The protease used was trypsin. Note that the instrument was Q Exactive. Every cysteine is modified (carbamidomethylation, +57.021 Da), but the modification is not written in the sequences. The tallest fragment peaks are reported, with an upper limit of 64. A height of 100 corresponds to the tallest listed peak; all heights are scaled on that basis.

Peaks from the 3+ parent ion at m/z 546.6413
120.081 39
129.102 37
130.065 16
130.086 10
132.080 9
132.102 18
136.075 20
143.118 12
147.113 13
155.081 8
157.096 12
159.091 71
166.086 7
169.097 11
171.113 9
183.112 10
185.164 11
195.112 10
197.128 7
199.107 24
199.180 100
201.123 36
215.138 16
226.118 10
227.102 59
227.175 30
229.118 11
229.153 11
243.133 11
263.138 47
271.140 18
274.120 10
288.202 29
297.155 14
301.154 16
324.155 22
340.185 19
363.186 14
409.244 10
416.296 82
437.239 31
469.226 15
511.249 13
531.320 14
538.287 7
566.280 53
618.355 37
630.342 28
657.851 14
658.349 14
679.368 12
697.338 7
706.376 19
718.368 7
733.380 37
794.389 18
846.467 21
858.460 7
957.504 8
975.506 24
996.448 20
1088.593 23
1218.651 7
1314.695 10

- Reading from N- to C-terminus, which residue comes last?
  K (lysine).

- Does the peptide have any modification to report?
  No, none to report.

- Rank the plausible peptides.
  1. LLPPEIELDSDLRK	99%

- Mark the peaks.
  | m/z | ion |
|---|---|
| 147.113 | y1 |
| 416.296 | y3 |
| 531.320 | y4 |
| 618.355 | y5 |
| 733.380 | y6 |
| 846.467 | y7 |
| 975.506 | y8 |
| 1088.593 | y9 |
| 1314.695 | y11 |
| 657.851 | y11(2+) |
| 706.376 | y12(2+) |
| 227.175 | b2 |
| 129.102 | y1-H2O |
| 130.086 | y1-NH3 |
| 957.504 | y8-H2O |
| 199.180 | a2 |
| 324.155 | internal PPE |
| 340.185 | internal PEI |
| 437.239 | internal LPPE |
| 469.226 | internal PEIE |
| 566.280 | internal PPEIE |
| 679.368 | internal PPEIEL |
| 697.338 | internal PEIELD |
| 658.349 | y11(2+) M+1 |

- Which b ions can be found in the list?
  b2.

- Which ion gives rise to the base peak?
  At m/z 199.180 the ion is a2, which denotes the first 2 residues (LL), charge 1+, minus CO.

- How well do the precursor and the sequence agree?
  The calculated m/z comes out at 546.6418, for an error of -0.9 ppm.

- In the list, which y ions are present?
  y1, y3, y4, y5, y6, y7, y8, y9, y11 and y12.